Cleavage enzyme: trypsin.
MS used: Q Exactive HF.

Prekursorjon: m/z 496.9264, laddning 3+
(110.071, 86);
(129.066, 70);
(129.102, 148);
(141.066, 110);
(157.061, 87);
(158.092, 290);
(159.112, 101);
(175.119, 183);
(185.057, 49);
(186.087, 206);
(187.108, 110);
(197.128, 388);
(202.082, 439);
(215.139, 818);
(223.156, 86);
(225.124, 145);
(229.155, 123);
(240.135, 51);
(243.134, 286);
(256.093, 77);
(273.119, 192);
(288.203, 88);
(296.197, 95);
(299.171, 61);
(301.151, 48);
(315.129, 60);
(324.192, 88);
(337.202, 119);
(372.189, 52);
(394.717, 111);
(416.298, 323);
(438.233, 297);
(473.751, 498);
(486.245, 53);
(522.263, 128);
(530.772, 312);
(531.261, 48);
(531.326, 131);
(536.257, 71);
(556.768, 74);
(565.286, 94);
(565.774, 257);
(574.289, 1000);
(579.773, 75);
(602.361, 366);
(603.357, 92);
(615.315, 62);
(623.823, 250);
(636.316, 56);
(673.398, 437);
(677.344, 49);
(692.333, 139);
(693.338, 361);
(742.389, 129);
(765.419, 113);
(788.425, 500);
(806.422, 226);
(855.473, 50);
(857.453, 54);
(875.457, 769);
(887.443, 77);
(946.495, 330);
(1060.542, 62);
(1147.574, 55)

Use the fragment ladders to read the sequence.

The precursor ion at m/z 496.9264 carries charge 3+, so its neutral mass is 1487.757 Da.

Start at 19.018 (water plus a proton) and follow the y series from the C-terminus:
y1 175.119: +156.101 = R
y2 288.203: +113.084 = L/I
y3 416.298: +128.095 = K
y4 531.326: +115.028 = D
y5 602.361: +71.035 = A
y6 673.398: +71.037 = A
y7 788.425: +115.027 = D
y8 875.457: +87.032 = S
y9 946.495: +71.038 = A
y10 1060.542: +114.047 = N
y11 1147.574: +87.032 = S
Last y ion to MH+: 341.19 = an unassigned stretch

These singly charged ions give only part of the sequence: [gap 341.19]SNASDAADKLR. L is written for L/I.

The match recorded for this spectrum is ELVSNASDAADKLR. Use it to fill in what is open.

ELV accounts for the 341.19 gap (calc. 341.195).
Peptide mass: 1487.758 Da (calculated).

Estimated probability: 99%
Annotation:
158.092 y1-NH3
159.112 int(VS-CO)
175.119 y1
186.087 int(NA)
187.108 int(VS)
202.082 int(SN)
215.139 a2
225.124 b2-H2O
243.134 b2
273.119 int(SNA)
288.203 y2
301.151 int(VSN)
324.192 b3-H2O
337.202 y6 2+
372.189 int(VSNA)
394.717 y7 2+
416.298 y3
438.233 y8 2+
473.751 y9 2+
522.263 y10-NH3 2+
530.772 y10 2+
531.326 y4
565.286 y11-H2O 2+
565.774 y11-NH3 2+
574.289 y11 2+
602.361 y5
615.315 y12-NH3 2+
623.823 y12 2+
673.398 y6
788.425 y7
857.453 y8-H2O
875.457 y8
946.495 y9
1060.542 y10
1147.574 y11